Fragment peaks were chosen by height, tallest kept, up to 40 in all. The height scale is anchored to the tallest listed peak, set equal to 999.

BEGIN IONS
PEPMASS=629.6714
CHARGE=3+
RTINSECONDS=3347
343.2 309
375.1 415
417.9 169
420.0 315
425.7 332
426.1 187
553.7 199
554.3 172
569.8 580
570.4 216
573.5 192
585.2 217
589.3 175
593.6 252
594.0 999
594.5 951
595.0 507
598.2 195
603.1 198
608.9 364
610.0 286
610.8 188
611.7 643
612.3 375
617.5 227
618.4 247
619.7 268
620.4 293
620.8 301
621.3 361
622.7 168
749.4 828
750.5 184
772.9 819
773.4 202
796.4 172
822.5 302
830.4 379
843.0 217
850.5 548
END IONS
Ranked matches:
  SGVVPSQIGVITPYEGQR - uncertain
Precursor neutral mass: 1885.992 Da
Explained peaks: {"343.2": "b4", "569.8": "b12++", "618.4": "b13++", "749.4": "y6", "750.5": "y6 iso1", "772.9": "y14++", "822.5": "y15++", "850.5": "y7"}

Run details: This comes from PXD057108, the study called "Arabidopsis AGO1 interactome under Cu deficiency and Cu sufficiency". The sample originates from Arabidopsis thaliana. Conditions of this sample: strain: Col-0; material: seedlings; time: 12 days growth; extract: Strep-Tactin affinity purification of TST-AGO1 complexes. Enzymatic digestion was performed using trypsin. Fragment spectra were generated by CID and measured on Orbitrap Fusion. MS2 resolution: low (0.5 m/z tolerance).